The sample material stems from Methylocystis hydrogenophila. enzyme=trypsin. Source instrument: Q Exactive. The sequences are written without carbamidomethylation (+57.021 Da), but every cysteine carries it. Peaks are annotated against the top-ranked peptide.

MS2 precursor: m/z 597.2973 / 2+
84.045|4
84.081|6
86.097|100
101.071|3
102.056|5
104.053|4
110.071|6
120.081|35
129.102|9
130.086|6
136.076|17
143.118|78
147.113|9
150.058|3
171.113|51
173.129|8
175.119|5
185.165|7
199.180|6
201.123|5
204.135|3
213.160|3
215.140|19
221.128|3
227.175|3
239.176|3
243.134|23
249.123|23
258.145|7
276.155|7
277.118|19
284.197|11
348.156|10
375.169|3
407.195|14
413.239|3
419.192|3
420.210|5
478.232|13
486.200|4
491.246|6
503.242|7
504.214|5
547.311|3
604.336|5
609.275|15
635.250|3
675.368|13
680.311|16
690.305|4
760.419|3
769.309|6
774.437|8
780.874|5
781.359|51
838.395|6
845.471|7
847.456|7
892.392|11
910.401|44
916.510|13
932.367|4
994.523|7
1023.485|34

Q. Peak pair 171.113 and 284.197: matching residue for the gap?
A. With a residue mass of 113.084, leucine or isoleucine (L/I) matches the gap of 113.084.

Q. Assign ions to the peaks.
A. y1 +K (147.113); y2 +E (276.155); y3 +M (407.195); y4 +A (478.232); y5 +M (609.275); y6 +A (680.311); y7 +T (781.359); y8 +E (910.401); y9 +I (1023.485); b2 +AV (171.113); b3 +I (284.197); b4 +E (413.239); y1-H2O (129.102); y1-NH3 (130.086); y2-H2O (258.145); y8-H2O (892.392); y9-H2O²⁺ (503.242); a2 (143.118); int VI-CO (185.165); int VI (213.160); int IE-CO (215.140); int IE (243.134); int TAMA (375.169); immonium E-H2O (84.045); immonium K-NH3 (84.081); immonium L/I (86.097); immonium E (102.056); immonium M (104.053)

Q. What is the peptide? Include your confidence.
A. AVIETAMAMEK (confidence 99%)

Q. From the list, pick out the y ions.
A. y1, y2, y3, y4, y5, y6, y7, y8 and y9.

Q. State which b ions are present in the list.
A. b2, b3 and b4.

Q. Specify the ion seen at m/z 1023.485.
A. Peak m/z 1023.485 -> y9: the last 9 residues (IETAMAMEK), charge 1+.